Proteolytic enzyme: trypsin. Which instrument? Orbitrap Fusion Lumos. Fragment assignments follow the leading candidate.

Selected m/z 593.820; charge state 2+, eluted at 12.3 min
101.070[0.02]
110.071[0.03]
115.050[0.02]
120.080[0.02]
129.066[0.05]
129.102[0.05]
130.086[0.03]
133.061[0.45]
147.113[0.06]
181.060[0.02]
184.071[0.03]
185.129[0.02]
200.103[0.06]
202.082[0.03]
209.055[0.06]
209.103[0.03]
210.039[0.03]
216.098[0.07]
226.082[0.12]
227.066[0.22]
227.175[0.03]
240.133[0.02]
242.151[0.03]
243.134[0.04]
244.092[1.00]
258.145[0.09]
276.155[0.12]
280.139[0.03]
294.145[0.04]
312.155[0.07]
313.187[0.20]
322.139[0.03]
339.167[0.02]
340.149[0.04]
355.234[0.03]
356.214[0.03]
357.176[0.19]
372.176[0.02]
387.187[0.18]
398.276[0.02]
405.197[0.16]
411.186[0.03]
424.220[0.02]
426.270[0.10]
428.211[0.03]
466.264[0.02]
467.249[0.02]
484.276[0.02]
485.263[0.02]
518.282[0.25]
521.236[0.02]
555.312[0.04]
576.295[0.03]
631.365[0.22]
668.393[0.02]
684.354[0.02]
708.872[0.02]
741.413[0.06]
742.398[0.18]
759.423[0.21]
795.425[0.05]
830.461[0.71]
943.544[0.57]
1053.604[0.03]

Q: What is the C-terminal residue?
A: It is lysine (K).

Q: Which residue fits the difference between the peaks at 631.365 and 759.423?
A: Observed 128.058, residue mass 128.059, matched to glutamine (Q).

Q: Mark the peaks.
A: 147.11 (y1), 276.16 (y2), 405.20 (y3), 518.28 (y4), 631.37 (y5), 759.42 (y6), 830.46 (y7), 943.54 (y8), 244.09 (b2), 357.18 (b3), 428.21 (b4), 129.10 (y1-H2O), 130.09 (y1-NH3), 258.15 (y2-H2O), 387.19 (y3-H2O), 741.41 (y6-H2O), 742.40 (y6-NH3), 226.08 (b2-H2O), 227.07 (b2-NH3), 339.17 (b3-H2O), 340.15 (b3-NH3), 411.19 (b4-NH3), 216.10 (a2), 185.13 (LA internal), 200.10 (AQ internal), 227.18 (LL internal), 242.15 (QL internal), 243.13 (LE internal), 313.19 (QLA internal), 355.23 (QLL internal), 372.18 (LEE internal), 426.27 (LAQL internal), 484.28 (QLLE internal), 485.26 (LLEE internal), 101.07 (immonium Q)

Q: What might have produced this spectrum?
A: DQLAQLLEEK (0.99)

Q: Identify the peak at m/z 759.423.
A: m/z 759.423 is y6: the last 6 residues (QLLEEK), charge 1+.